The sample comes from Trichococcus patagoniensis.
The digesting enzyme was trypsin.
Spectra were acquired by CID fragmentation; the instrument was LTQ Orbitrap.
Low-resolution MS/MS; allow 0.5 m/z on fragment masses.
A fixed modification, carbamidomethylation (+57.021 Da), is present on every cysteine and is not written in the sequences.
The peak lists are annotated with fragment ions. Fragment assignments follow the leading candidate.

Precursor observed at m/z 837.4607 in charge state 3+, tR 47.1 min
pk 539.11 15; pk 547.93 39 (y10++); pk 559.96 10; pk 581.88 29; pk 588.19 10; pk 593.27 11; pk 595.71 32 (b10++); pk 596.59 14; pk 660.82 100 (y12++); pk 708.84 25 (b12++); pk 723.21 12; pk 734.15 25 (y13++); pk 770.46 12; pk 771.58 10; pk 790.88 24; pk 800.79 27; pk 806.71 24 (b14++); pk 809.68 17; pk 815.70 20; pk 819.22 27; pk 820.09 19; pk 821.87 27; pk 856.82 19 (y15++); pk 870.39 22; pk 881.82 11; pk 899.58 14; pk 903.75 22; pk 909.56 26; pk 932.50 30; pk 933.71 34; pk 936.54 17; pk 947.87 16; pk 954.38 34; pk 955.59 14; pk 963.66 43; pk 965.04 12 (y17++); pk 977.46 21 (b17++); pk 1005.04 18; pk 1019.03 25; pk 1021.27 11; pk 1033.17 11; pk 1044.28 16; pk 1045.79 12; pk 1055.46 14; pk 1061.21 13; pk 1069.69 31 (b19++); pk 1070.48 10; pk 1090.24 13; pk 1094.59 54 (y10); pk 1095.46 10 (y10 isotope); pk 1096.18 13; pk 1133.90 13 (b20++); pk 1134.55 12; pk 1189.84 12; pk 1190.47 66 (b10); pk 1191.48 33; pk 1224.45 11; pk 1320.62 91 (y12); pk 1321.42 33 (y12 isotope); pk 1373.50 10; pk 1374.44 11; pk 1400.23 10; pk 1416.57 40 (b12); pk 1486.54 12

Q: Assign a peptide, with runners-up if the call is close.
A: {"KQVILESMNFPEPVIEVAIEPK": 0.99}

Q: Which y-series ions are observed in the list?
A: y10, y12, y13, y15 and y17.